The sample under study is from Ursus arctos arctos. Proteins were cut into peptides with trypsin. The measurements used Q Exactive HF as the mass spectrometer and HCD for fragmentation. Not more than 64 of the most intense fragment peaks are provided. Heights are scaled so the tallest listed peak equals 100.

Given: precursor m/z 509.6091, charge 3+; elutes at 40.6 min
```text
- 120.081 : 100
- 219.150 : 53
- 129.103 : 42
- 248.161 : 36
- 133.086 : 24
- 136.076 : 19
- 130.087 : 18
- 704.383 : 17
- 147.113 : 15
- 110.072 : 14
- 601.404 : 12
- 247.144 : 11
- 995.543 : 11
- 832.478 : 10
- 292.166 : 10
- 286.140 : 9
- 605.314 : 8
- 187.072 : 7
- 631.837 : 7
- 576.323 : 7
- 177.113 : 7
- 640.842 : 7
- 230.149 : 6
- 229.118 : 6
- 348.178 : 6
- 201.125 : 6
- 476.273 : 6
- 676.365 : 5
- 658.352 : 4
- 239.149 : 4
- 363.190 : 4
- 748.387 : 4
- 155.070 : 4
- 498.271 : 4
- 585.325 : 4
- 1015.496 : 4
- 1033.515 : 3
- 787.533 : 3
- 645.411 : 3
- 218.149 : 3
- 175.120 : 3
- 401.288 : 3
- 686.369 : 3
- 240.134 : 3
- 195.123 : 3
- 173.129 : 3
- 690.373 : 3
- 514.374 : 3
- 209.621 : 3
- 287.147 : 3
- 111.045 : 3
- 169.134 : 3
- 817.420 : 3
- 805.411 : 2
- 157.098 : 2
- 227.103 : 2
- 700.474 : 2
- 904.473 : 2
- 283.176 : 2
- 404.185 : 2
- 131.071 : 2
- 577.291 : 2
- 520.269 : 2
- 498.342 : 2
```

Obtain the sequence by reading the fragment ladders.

Given a precursor m/z of 509.6091 and a charge of 3+, the neutral mass equals 1525.805 Da.

The y ions, taken from the C-terminus, build up from water plus a proton (19.018):
y1 147.113: +128.095 = K
y2 248.161: +101.048 = T
y3 363.190: +115.029 = D
y4 476.273: +113.083 = L/I
y5 605.314: +129.041 = E
y6 704.383: +99.069 = V
y7 832.478: +128.095 = K
y8 995.543: +163.065 = Y
Final y -> MH+: 531.27 = an unresolved gap

These singly charged ions give only part of the sequence: {531.27}YKVELDTK. Mass does not tell L from I, so L stands for either.

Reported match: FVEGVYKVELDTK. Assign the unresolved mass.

FVEGV weighs 531.269, for the gap of 531.27.
The whole peptide comes to 1525.803 Da, against 1525.805 measured.

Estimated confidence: 0.99
Fragment ions: 120.081 -> immonium F, 219.150 -> a2, 129.103 -> y1-H2O, 248.161 -> y2, 136.076 -> immonium Y, 130.087 -> y1-NH3, 704.383 -> y6, 147.113 -> y1, 247.144 -> b2, 995.543 -> y8, 832.478 -> y7, 292.166 -> internal-YK, 286.140 -> internal-VEG, 605.314 -> y5, 187.072 -> internal-EG, 631.837 -> y11-H2O²⁺, 576.323 -> y10²⁺, 640.842 -> y11²⁺, 230.149 -> y2-H2O, 229.118 -> internal-VE, 201.125 -> internal-VE-CO, 476.273 -> y4, 363.190 -> y3, 498.271 -> y8²⁺, 686.369 -> y6-H2O, 690.373 -> y12²⁺, 157.098 -> internal-GV